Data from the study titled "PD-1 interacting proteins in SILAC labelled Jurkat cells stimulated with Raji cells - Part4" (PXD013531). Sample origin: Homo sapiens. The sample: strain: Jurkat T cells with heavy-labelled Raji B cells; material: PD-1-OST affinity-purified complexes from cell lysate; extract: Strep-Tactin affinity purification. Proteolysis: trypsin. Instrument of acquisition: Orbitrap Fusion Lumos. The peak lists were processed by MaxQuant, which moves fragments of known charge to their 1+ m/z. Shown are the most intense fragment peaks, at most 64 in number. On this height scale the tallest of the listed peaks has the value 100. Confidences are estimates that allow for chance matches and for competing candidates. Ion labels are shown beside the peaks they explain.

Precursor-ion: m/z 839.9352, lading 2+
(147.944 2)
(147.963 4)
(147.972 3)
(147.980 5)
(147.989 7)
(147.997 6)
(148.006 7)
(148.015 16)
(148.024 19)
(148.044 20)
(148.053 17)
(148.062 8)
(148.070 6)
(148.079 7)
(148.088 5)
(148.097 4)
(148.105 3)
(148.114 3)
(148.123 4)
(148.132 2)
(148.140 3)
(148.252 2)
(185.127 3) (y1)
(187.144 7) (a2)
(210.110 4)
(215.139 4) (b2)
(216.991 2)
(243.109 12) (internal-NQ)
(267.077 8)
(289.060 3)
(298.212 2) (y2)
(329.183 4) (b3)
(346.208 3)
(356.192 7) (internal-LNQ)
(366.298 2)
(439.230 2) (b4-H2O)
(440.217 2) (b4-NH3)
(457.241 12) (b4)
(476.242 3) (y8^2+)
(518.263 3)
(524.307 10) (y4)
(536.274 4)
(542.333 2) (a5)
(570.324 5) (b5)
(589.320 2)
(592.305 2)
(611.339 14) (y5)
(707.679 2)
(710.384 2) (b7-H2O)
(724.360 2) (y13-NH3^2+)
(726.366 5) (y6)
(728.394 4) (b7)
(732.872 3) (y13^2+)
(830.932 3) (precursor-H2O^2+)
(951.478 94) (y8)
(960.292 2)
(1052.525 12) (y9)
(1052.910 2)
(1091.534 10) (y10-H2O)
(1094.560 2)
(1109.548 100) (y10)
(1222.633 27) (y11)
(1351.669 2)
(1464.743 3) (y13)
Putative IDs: {"TLNQLGTPQDSPELR(+10)": "99%"}
Mass error: -0.2 ppm
Share of listed intensity explained: 64%
Backbone bonds with an ion: 11 of 14
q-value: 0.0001
Organism: Homo sapiens